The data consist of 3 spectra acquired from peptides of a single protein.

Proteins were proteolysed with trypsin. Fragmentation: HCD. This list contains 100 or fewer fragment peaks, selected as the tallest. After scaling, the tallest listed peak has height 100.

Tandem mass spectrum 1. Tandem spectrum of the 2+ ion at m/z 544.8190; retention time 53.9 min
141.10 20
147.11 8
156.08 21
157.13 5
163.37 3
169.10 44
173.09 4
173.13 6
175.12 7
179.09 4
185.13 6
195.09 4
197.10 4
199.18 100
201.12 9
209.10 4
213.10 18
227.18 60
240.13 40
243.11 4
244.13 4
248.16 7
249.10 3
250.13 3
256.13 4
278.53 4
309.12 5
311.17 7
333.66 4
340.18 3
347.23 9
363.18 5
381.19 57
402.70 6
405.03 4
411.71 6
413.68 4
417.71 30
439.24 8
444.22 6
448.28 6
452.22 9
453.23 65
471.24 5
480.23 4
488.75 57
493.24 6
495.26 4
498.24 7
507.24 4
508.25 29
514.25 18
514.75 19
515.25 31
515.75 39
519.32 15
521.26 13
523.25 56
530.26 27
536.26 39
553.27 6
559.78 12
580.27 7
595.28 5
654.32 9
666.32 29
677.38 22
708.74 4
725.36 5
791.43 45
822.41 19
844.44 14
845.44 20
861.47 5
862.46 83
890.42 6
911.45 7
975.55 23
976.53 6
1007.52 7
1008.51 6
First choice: LLANGTATVTK
Estimated probability: 99%
Explained peaks: 147.11 y1 | 248.16 y2 | 347.23 y3 | 448.28 y4 | 519.32 y5 | 677.38 y7 | 791.43 y8 | 862.46 y9 | 975.55 y10 | 227.18 b2 | 845.44 y9-NH3 | 199.18 a2 | 243.11 int ANG

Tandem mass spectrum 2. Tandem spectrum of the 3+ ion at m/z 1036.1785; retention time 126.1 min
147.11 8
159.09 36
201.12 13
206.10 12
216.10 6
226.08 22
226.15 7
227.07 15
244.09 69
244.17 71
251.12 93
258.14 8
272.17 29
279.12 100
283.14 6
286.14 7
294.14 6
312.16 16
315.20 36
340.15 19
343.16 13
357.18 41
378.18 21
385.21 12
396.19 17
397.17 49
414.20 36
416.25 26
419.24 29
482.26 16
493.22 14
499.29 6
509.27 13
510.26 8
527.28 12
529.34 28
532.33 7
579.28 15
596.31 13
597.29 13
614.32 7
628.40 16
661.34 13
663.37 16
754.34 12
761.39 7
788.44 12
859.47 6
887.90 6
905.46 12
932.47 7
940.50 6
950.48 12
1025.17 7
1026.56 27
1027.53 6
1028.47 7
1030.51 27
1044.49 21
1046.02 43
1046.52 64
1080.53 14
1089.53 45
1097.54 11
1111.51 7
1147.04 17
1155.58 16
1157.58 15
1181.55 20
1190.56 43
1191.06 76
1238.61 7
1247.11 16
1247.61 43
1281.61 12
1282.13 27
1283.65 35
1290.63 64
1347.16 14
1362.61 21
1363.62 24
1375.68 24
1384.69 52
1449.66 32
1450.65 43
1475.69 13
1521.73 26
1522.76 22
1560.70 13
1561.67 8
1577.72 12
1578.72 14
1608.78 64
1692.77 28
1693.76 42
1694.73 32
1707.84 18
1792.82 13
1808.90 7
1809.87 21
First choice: QDIGISISDSPNATVSHTQESYIMLFPR
Estimated probability: 99%
Explained peaks: 272.17 y2 | 419.24 y3 | 532.33 y4 | 663.37 y5 | 1026.56 y8 | 1155.58 y9 | 1283.65 y10 | 1384.69 y11 | 1521.73 y12 | 761.39 y12 2+ | 1608.78 y13 | 1707.84 y14 | 1808.90 y15 | 1046.02 y18 2+ | 1089.53 y19 2+ | 1147.04 y20 2+ | 1190.56 y21 2+ | 1247.11 y22 2+ | 1290.63 y23 2+ | 1347.16 y24 2+ | 1375.68 y25 2+ | 244.09 b2 | 357.18 b3 | 414.20 b4 | 527.28 b5 | 614.32 b6 | 1080.53 y19-H2O 2+ | 1181.55 y21-H2O 2+ | 1238.61 y22-NH3 2+ | 1282.13 y23-NH3 2+ | 226.08 b2-H2O | 227.07 b2-NH3 | 340.15 b3-NH3 | 396.19 b4-H2O | 397.17 b4-NH3 | 509.27 b5-H2O | 510.26 b5-NH3 | 596.31 b6-H2O | 597.29 b6-NH3 | 1281.61 b13-NH3 | 216.10 a2 | 499.29 a5 | 1030.51 precursor-NH3 3+ | 201.12 int IS | 258.14 int GIS | 283.14 int PNA | 286.14 int DIG | 1046.52 y18 2+ isotope | 1191.06 y21 2+ isotope | 1247.61 y22 2+ isotope

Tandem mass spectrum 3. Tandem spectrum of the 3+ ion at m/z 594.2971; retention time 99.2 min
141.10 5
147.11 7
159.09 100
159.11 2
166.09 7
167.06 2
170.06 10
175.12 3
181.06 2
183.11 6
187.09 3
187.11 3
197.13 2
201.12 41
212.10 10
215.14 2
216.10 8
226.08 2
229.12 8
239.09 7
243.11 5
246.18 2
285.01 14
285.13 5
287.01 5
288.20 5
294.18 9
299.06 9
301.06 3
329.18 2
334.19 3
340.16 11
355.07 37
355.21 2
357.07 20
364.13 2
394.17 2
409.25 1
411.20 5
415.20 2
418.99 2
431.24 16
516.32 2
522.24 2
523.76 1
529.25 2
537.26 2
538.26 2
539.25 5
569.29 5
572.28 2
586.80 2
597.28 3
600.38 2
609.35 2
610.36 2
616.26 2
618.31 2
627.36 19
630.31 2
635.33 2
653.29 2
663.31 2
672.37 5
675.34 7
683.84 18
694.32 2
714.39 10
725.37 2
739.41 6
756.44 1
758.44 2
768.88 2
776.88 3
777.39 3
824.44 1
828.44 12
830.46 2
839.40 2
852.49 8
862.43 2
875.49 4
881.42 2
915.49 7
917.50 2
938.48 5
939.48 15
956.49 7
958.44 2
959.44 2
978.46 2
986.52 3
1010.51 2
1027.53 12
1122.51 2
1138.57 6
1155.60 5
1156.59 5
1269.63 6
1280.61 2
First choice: DLWPNQAQNSPVHFK
Estimated probability: 99%
Explained peaks: 147.11 y1 | 294.18 y2 | 431.24 y3 | 627.36 y5 | 714.39 y6 | 828.44 y7 | 956.49 y8 | 1027.53 y9 | 1155.60 y10 | 1269.63 y11 | 635.33 y11 2+ | 683.84 y12 2+ | 776.88 y13 2+ | 229.12 b2 | 415.20 b3 | 938.48 y8-H2O | 939.48 y8-NH3 | 1010.51 y9-NH3 | 1138.57 y10-NH3 | 569.29 y10-H2O 2+ | 675.34 y12-NH3 2+ | 201.12 a2 | 197.13 int PV | 212.10 int PN | 243.11 int NQ | 285.13 int HF | 334.19 int PVH | 340.16 int PNQ | 411.20 int PNQA | 159.09 W immonium | 1156.59 y10 isotope

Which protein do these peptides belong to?
Uncharacterized protein (B9G79_07025, A0A1Z3ND97, Bdellovibrio bacteriovorus).

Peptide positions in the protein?
QDIGISISDSPNATVSHTQESYIMLFPR (265-292), LLANGTATVTK (367-377), DLWPNQAQNSPVHFK (388-402).

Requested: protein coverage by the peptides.
54 of 421 residues; coverage 13%.